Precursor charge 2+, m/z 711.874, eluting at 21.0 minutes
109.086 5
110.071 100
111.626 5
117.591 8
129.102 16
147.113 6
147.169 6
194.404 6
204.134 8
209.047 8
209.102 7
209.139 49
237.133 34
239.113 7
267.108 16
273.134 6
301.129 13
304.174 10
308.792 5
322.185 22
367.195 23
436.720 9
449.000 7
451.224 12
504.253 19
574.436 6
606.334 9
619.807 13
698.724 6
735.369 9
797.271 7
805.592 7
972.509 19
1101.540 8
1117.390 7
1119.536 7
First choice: LAHEGAAVAVHYGK - confident
Mods: none
Monoisotopic mass: 1421.7415 Da
Backbone bonds with an ion: 7 of 13
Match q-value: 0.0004
From protein: Putative oxidoreductase (NITMOv2_0018, A0A0K2G7A5)
Residues: 26-39
Residues whose order the peaks leave open: L1-A2, G5-V10
Peaks accounted for:
imm. H: 110.07
internal VH-28: 209.14
internal VH: 237.13
y(3): 367.20
b(3): 322.19
y(10): 972.51
y(4): 504.25
internal HE: 267.11
y(1)-18: 129.10
internal HY: 301.13
y(12)^2: 619.81
b(4): 451.22
b(3)-18: 304.17
y(11): 1101.54
y(2): 204.13
internal HE-28: 239.11
internal AH: 209.10
internal HY-28: 273.13
y(1): 147.11

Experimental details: The sample was taken from Nitrospira moscoviensis. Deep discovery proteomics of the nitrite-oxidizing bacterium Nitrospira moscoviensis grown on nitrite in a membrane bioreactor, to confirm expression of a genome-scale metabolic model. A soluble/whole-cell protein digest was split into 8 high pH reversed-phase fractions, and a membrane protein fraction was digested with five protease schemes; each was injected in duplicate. Sample details: run type: fraction series; strain: M-1; genome: NZ_CP011801.1; material: cells; medium: NOB mineral salts medium with nitrite; setting: membrane bioreactor, steady state; extract: soluble protein fraction, high pH reversed-phase fractionated; fraction: high pH fraction 3. The proteins had been digested by trypsin. Data were collected on Q Exactive.